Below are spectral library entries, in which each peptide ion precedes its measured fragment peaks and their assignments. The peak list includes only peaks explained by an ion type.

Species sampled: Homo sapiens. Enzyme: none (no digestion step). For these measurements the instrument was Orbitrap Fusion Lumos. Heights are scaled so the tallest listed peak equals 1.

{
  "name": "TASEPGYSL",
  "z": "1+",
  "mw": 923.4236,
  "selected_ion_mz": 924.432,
  "x": [136.076, 145.097, 155.081, 173.092, 199.071, 217.082, 219.133, 251.102, 260.123, 308.123, 318.144, 371.156, 382.196, 389.166, 405.176, 421.208, 439.217, 518.260, 525.231, 536.270, 688.295],
  "I": [0.167, 0.042, 0.281, 0.103, 0.029, 0.053, 0.122, 0.120, 0.044, 0.065, 0.472, 0.082, 0.055, 0.019, 0.276, 0.048, 0.034, 0.118, 0.026, 1.000, 0.019],
  "label": ["imm. Y", "a2", "internal PG", "b2", "internal SE-H2O", "internal SE", "y2", "internal YS", "b3", "internal GYS", "internal PGY", "b4-H2O", "y3", "b4", "internal PGYS", "y4-H2O", "y4", "y5-H2O", "b6-H2O", "y5", "b7-H2O"]
}
Probability correct: 99%

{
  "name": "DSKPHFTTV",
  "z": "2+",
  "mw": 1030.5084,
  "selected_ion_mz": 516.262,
  "x": [120.081, 175.071, 219.134, 565.272, 584.280, 683.350, 701.361, 785.391, 795.376, 813.386, 829.457, 896.427, 914.433, 916.486, 1031.512],
  "I": [0.068, 0.071, 0.312, 0.255, 0.068, 0.092, 0.405, 0.104, 0.436, 0.564, 0.181, 0.461, 0.294, 0.289, 1.000],
  "label": ["imm. F", "a2", "y2", "b5", "internal PHFTT", "y6-H2O", "y6", "a7", "b7-H2O", "b7", "y7", "b8-H2O", "b8", "y8", "parent"]
}
Probability correct: 99%

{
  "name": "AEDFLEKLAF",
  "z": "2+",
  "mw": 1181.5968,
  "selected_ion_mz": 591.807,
  "x": [120.080, 166.086, 173.092, 201.087, 233.164, 237.123, 261.159, 316.113, 371.228, 442.265, 461.275, 463.182, 478.302, 484.313, 505.228, 576.266, 607.345, 702.417, 705.307, 720.429, 833.401, 867.496, 928.477, 946.485, 982.522, 1017.527],
  "I": [0.675, 0.821, 1.000, 0.848, 0.177, 0.349, 0.497, 0.961, 0.188, 0.169, 0.510, 0.168, 0.397, 0.172, 0.240, 0.168, 0.596, 0.231, 0.231, 0.710, 0.169, 0.292, 0.300, 0.720, 0.770, 0.518],
  "label": ["imm. F", "y1", "a2", "b2", "internal FL-CO", "y2", "internal FL", "b3", "internal LEK", "internal EKLA", "y4-NH3", "b4", "y4", "internal LEKL", "internal EDFL", "b5", "y5", "y6-H2O", "b6", "y6", "b7", "y7", "b8-H2O", "b8", "y8", "b9"]
}
Probability correct: 99%

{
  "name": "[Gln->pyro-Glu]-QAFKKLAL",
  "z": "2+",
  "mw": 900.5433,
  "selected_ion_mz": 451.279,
  "x": [120.081, 132.102, 155.081, 185.128, 203.139, 441.317, 444.317, 568.322, 572.412, 586.334, 671.424, 681.407, 699.418, 719.482, 742.464, 752.442, 770.455, 901.548],
  "I": [0.048, 0.058, 0.012, 0.015, 0.058, 0.019, 0.047, 0.015, 0.045, 0.045, 0.057, 0.095, 0.102, 0.066, 0.216, 0.020, 0.186, 1.000],
  "label": ["imm. F", "y1", "a2", "y2-H2O", "y2", "internal KKLA", "y4", "b5-H2O", "y5", "b5", "a6", "b6-H2O", "b6", "y6", "a7", "b7-H2O", "b7", "parent"]
}
Probability correct: 99%

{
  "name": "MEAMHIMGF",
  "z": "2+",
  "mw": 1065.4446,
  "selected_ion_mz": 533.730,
  "x": [104.053, 110.071, 120.081, 166.086, 223.107, 233.095, 251.150, 261.090, 332.128, 340.142, 354.148, 382.190, 453.226, 469.186, 572.231, 600.226, 604.289, 685.315, 713.309, 735.332, 806.367, 844.345, 901.371, 917.401, 935.409],
  "I": [0.174, 0.086, 0.282, 0.421, 0.495, 0.786, 0.079, 0.605, 0.079, 0.330, 0.112, 0.121, 0.453, 0.186, 0.143, 0.409, 0.308, 0.107, 0.828, 0.090, 1.000, 0.371, 0.306, 0.226, 0.675],
  "label": ["imm. M", "imm. H", "imm. F", "y1", "y2", "a2", "internal HI", "b2", "b3", "internal AMH", "y3", "internal MHI", "internal AMHI", "internal EAMH", "a5", "b5", "y5", "a6", "b6", "y6", "y7", "b7", "b8", "y8-H2O", "y8"]
}
Probability correct: 99%